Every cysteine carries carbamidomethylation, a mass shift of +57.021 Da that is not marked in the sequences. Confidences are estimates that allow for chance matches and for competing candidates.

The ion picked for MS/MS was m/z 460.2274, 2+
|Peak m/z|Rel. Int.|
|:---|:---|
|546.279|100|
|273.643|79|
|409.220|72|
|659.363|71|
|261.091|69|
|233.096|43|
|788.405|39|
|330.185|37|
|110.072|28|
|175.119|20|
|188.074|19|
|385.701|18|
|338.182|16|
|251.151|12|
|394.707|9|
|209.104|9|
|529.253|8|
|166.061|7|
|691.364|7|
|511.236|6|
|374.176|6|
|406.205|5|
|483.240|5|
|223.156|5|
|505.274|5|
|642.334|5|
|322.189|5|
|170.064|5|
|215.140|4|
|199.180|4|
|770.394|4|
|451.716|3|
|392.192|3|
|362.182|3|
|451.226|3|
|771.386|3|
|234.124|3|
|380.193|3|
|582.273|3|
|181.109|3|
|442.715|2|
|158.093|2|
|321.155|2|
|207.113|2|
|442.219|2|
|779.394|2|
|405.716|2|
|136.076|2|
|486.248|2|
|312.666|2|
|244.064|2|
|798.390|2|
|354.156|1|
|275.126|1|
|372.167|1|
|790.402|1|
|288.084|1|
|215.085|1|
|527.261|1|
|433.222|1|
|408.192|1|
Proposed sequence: MEIHAYR - 99%
Modifications: none
Calculated monoisotopic mass: 918.4382 Da
Bond coverage: 6 of 6
Protein match: Prelamin-A/C (LMNA, P02545)
Order not fixed by the main ion series: none
Marked peaks: 546.279 [y4] | 273.643 [y4++] | 409.220 [y3] | 659.363 [y5] | 261.091 [b2] | 233.096 [a2] | 788.405 [y6] | 330.185 [y5++] | 110.072 [imm. H] | 175.119 [y1] | 385.701 [y6-H2O++] | 338.182 [y2] | 251.151 [int(IH)] | 394.707 [y6++] | 209.104 [int(HA)] | 529.253 [y4-NH3] | 511.236 [b4] | 374.176 [b3] | 483.240 [a4] | 223.156 [int(IH-CO)] | 642.334 [y5-NH3] | 322.189 [int(IHA)] | 770.394 [y6-H2O] | 451.716 [precursor-NH3++] | 392.192 [y3-NH3] | 362.182 [int(EIH-H2O)] | 451.226 [precursor-H2O++] | 771.386 [y6-NH3] | 380.193 [int(EIH)] | 582.273 [b5] | 181.109 [int(HA-CO)] | 158.093 [y1-NH3] | 321.155 [y2-NH3] | 136.076 [imm. Y] | 372.167 [int(HAY)]

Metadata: organism=Homo sapiens. The data were collected using HCD fragmentation.